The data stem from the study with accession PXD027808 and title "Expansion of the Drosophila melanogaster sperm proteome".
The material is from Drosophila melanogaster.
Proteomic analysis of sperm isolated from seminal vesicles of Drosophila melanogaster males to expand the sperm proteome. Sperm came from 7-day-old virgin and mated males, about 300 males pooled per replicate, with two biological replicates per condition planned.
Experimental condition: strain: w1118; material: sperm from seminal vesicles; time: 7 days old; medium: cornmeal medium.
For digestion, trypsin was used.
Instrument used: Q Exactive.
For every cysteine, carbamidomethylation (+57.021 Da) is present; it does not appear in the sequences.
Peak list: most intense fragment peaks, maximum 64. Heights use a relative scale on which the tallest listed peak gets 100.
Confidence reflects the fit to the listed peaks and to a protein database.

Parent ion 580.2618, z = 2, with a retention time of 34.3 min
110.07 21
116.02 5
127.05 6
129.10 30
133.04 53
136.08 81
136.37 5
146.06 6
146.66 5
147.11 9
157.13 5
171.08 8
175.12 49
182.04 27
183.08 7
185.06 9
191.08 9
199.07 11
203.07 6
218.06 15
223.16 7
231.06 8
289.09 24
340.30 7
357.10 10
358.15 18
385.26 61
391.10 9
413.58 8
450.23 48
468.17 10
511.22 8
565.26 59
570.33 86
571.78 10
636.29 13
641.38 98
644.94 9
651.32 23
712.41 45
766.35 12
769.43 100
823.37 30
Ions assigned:
769.43  y_8
641.38  y_6
570.33  y_5
385.26  y_3
133.04  immonium C(cam)
175.12  y_1
712.41  y_7
289.09  CGA internal
218.06  CG internal
391.10  b_3
231.06  b_2
203.07  a_2
Call: DDCGAAGQPLR (0.99)
Modified residues: only the fixed ones | Mass error: +0.2 ppm | Intensity explained: 52% | Cleavages seen: 7 of 10 | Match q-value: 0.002 | Observed mass: 1158.509 Da | Order taken from the database: G7-Q8, P9-L10